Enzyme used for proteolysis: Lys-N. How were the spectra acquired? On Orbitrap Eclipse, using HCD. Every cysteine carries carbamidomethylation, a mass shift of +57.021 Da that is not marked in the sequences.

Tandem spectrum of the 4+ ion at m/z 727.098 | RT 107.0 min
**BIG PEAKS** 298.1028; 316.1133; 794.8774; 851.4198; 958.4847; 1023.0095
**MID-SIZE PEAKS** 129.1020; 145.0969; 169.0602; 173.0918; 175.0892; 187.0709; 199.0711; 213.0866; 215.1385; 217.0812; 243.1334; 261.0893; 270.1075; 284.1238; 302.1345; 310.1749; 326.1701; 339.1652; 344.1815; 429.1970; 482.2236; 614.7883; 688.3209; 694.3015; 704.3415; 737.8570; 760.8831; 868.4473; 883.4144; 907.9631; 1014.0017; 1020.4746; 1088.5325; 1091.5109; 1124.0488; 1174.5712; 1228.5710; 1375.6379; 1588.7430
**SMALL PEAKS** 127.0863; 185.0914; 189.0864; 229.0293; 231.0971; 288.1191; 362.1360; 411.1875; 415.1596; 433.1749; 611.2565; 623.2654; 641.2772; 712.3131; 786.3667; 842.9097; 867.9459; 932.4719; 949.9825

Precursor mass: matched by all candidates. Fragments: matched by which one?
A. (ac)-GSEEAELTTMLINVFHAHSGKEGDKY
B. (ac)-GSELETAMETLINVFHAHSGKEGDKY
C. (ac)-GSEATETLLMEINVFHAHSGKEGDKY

Candidate B: (ac)-GSELETAMETLINVFHAHSGKEGDKY.

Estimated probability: 0.99
Peak labels:
310.1749: y2
482.2236: y4
883.4144: y8
1020.4746: y9
1091.5109: y10
1228.5710: y11
614.7883: y11^2+
1375.6379: y12
688.3209: y12^2+
737.8570: y13^2+
1588.7430: y14
794.8774: y14^2+
851.4198: y15^2+
907.9631: y16^2+
958.4847: y17^2+
1023.0095: y18^2+
1088.5325: y19^2+
1124.0488: y20^2+
1174.5712: y21^2+
187.0709: b2
316.1133: b3
429.1970: b4
786.3667: y14-NH3^2+
842.9097: y15-NH3^2+
1014.0017: y18-H2O^2+
169.0602: b2-H2O
298.1028: b3-H2O
411.1875: b4-H2O
641.2772: b6-H2O
712.3131: b7-H2O
288.1191: a3
145.0969: int TA-CO
173.0918: int TA
189.0864: int SE-CO
199.0711: int SE-H2O
213.0866: int ET-H2O
215.1385: int TL
217.0812: int SE
231.0971: int ET
243.1334: int EL
261.0893: int ME
284.1238: int ETA-H2O
302.1345: int ETA
326.1701: int LET-H2O
344.1815: int LET
362.1360: int MET
433.1749: int ETAM